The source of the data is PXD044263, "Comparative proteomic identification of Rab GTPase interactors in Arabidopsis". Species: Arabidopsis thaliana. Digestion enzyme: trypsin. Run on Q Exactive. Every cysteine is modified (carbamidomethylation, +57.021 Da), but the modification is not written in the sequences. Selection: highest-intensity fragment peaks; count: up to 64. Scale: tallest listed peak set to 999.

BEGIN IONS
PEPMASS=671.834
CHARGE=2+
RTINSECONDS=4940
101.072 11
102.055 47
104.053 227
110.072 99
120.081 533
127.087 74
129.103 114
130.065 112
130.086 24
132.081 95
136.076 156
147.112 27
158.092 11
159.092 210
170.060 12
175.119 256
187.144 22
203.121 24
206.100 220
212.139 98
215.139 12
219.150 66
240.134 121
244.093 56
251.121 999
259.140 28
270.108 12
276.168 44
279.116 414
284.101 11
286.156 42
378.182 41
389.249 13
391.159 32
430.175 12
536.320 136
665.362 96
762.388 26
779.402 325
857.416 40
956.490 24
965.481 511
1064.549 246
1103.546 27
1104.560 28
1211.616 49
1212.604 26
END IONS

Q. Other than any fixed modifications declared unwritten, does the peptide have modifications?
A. None.

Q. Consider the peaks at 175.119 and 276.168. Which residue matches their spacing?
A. The spacing comes out at 101.049. That corresponds to threonine (T), residue mass 101.048.

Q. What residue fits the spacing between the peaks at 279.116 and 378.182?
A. A residue mass of 99.068, that of valine (V), matches the observed gap of 99.066.

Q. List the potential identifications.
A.
* MFVWNEFLTR	0.99

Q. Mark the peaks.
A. {"102.055": "Imm-E", "104.053": "Imm-M", "120.081": "Imm-F", "158.092": "y1-17", "159.092": "Imm-W", "175.119": "y1", "187.144": "int(LT-28)", "215.139": "int(LT)", "244.093": "int(NE)", "251.121": "a2", "259.140": "y2-17", "276.168": "y2", "279.116": "b2", "286.156": "int(VW)", "378.182": "b3", "389.249": "y3", "391.159": "int(NEF)", "536.320": "y4", "665.362": "y5", "762.388": "y6-17", "779.402": "y6", "965.481": "y7", "1064.549": "y8", "1211.616": "y9"}

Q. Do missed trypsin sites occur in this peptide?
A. None were missed.

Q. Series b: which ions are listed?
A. b2 and b3.